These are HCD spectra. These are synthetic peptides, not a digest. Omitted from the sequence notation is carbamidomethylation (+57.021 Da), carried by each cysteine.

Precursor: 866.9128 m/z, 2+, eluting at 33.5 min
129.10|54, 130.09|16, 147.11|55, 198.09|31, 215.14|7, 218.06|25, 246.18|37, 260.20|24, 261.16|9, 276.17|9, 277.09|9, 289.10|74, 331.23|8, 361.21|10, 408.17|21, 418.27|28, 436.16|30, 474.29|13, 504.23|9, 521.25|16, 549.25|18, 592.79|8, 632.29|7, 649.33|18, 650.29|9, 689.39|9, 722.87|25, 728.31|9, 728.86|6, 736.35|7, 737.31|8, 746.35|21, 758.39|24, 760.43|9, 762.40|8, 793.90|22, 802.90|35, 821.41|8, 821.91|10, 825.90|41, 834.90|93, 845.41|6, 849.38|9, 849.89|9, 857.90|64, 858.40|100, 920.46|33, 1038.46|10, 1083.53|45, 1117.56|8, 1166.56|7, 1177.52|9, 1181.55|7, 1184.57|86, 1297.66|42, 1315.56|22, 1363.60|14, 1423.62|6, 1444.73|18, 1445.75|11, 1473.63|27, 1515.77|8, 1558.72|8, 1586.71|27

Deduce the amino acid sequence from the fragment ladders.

Precursor m/z = 866.9128, charge = 2+, neutral mass = 1731.811 Da.

Starting from water plus a proton (19.018), the y series reads from the C-terminus:
y1 147.11: +128.09 = K
y2 260.20: +113.09 = L/I
y3 331.23: +71.03 = A
y4 418.27: +87.04 = S
y6 689.39: +271.12 = a gap (could be D + R, in either order)
y7 760.43: +71.04 = A
y8 920.46: +160.03 = C(+57.02)
y9 1083.53: +163.07 = Y
y10 1184.57: +101.04 = T
y11 1297.66: +113.09 = L/I
y12 1444.73: +147.07 = F
y13 1515.77: +71.04 = A
Intact peptide (MH+) less the final y ion: 217.05 = a gap (could be C(+57.02) + G, in either order)

Here is the b series, read from the N-terminus and starting from a proton (1.007):
b2 218.06: +217.05 = a gap (could be C(+57.02) + G, in either order)
b3 289.10: +71.04 = A
b4 436.16: +147.06 = F
b5 549.25: +113.09 = L/I
b6 650.29: +101.04 = T
b(n) 1315.56: +665.27 = a gap (residues unknown)
b(n) 1473.63: +158.07 = a gap (could be A + S, or G + T, in either order)
b(n) 1586.71: +113.08 = L/I
Last b ion to MH+ minus water: 128.10 = K

So far the sequence reads <217.05>AFLTYCA<271.12>SALK, with masses in place of the unread parts. Read L as L or I.

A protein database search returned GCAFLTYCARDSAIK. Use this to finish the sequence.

The gap of 217.05 is GC[+57.0215], calculated 217.052.
The gap of 271.12 is RD, calculated 271.128.
Total: 1731.807 Da calculated, 1731.811 Da from the precursor.

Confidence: very high, 99%
Peak labels: 129.10 = y1-H2O+, 130.09 = y1-NH3+, 147.11 = y1+, 215.14 = int(LT), 218.06 = b2+, 260.20 = y2+, 289.10 = b3+, 331.23 = y3+, 408.17 = a4+, 418.27 = y4+, 436.16 = b4+, 521.25 = a5+, 549.25 = b5+, 592.79 = y10++, 632.29 = b6-H2O+, 649.33 = y11++, 650.29 = b6+, 689.39 = y6+, 722.87 = y12++, 728.31 = b13-H2O++, 758.39 = y13++, 760.43 = y7+, 857.90 = p-H2O++, 858.40 = p-NH3++, 920.46 = y8+, 1083.53 = y9+, 1166.56 = y10-H2O+, 1184.57 = y10+, 1297.66 = y11+, 1315.56 = b11+, 1444.73 = y12+, 1473.63 = b13+, 1515.77 = y13+, 1558.72 = a14+, 1586.71 = b14+